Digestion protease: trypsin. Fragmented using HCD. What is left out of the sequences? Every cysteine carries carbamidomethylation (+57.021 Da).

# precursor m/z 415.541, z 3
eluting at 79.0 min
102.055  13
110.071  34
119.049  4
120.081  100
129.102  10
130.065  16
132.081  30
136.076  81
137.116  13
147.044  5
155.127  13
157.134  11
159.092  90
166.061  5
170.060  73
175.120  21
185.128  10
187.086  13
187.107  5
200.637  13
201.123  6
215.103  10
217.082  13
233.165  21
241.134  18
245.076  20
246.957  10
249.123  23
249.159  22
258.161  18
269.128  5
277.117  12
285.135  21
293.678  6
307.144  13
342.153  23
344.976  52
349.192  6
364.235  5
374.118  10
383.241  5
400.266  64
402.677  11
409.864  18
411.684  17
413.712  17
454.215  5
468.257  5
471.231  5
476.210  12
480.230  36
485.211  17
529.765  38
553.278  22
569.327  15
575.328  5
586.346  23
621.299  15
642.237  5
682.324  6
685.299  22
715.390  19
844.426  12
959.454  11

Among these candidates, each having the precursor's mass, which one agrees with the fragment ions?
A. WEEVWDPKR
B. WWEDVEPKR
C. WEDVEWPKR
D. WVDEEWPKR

Candidate D. The number of matched b and y ions is 4 for A, 4 for B, 7 for C and 10 for D.

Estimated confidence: 99%
Marked peaks:
imm(E): 102.055
imm(W): 159.092
y1: 175.120
y3(2+): 200.637
a2: 258.161
y4(2+): 293.678
y5-H2O(2+): 349.192
int(DEE): 374.118
y3-NH3: 383.241
y3: 400.266
precursor-NH3(3+): 409.864
y6-H2O(2+): 413.712
y7-H2O(2+): 471.231
y7(2+): 480.230
y8(2+): 529.765
y4-NH3: 569.327
y4: 586.346
y5: 715.390
y6: 844.426
y7: 959.454